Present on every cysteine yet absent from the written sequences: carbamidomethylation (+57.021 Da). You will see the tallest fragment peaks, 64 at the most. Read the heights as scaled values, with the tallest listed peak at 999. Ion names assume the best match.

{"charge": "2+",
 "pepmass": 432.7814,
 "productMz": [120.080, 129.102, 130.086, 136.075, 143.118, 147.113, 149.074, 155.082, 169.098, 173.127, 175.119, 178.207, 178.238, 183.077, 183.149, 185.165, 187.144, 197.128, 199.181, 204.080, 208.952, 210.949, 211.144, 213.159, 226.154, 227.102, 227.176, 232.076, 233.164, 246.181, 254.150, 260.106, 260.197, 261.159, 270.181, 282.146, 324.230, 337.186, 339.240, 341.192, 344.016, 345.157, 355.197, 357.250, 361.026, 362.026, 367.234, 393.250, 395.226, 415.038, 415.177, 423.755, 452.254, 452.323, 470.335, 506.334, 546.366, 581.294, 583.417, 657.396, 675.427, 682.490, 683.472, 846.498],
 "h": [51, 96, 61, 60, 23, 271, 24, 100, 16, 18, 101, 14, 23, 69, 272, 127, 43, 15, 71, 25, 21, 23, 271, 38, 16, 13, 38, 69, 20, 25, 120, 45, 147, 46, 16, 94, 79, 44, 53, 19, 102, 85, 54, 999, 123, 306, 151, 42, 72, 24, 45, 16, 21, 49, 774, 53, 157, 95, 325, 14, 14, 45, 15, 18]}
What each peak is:
147.113,y1 +K
260.197,y2 +I
357.250,y3 +P
470.335,y4 +L
583.417,y5 +I
682.490,y6 +V
183.077,b2 +(pyro)-EA
282.146,b3 +V
395.226,b4 +I
129.102,y1-18
130.086,y1-17
339.240,y3-18
452.323,y4-18
155.082,a2
254.150,a3
367.234,a4
183.149,int. LP-28
185.165,int. VI-28
199.181,int. IL-28
211.144,int. LP
213.159,int. VI
227.176,int. IL
324.230,int. ILP
Likeliest peptide: (pyro)-EAVILPIK
Confidence: moderate, 75%
Measured neutral mass: 863.548 Da

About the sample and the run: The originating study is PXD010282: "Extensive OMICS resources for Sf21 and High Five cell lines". The study covers Spodoptera frugiperda and Trichoplusia ni. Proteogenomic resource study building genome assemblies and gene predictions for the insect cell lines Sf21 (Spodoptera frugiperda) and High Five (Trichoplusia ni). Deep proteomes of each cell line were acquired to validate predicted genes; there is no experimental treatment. Recorded for this sample: strain: High Five; material: cells; extract: tryptic peptides, high pH reversed-phase prefractionated; method: MaxQuant Andromeda peak list, HCD FTMS. Digestion enzyme: trypsin. The software merged each recognised isotope cluster into one peak at charge 1.